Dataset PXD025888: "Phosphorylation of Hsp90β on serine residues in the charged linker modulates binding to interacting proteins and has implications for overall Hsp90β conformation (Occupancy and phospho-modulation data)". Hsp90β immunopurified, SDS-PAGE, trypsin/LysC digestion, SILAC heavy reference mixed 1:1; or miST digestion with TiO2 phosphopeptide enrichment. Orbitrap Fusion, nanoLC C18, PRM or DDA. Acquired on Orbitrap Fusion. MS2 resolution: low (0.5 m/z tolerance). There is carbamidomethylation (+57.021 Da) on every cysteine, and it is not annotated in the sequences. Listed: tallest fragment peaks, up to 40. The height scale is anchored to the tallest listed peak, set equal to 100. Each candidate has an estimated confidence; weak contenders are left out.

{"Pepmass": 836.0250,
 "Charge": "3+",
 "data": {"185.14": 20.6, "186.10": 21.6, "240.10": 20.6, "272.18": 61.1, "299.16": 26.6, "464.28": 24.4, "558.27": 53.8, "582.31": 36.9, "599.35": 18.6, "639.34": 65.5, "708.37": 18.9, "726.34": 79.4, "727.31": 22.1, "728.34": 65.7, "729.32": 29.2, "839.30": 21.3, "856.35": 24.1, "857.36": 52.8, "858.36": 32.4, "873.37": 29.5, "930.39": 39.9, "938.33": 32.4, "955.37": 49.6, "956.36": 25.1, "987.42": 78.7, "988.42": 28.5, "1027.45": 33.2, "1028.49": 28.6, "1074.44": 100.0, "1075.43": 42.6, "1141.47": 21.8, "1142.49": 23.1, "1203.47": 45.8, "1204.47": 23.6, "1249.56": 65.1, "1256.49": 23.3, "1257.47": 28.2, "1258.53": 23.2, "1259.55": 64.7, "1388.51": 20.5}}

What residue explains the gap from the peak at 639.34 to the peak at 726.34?
The interval measures 87.00 and matches serine (S), residue mass 87.03.

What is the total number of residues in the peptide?
Number of residues: 24.

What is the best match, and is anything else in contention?
QDHPSSM[+15.9949]GVYGQESGGFSGPGENR[+10.0083]
Certainty: 0.99
Close rivals: n/a

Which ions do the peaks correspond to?
  185.14 y1
  299.16 y2
  582.31 y5
  639.34 y6
  726.34 y7
  873.37 y8
  930.39 y9
  987.42 y10
  1074.44 y11
  1203.47 y12
  1388.51 y14
  240.10 b4^2+
  955.37 b9
  839.30 b8-NH3
  938.33 b9-NH3
  856.35 b8 or y8-NH3
  727.31 y7 iso1
  956.36 b9 iso1
  988.42 y10 iso1
  1075.43 y11 iso1
  1204.47 y12 iso1

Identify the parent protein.
RNA-binding protein EWS (EWSR1, Q01844), residues 269 to 292.

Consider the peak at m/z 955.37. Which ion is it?
m/z 955.37 corresponds to b9, i.e. the first 9 residues (QDHPSSMGV), charge 1+.

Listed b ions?
b4 and b9.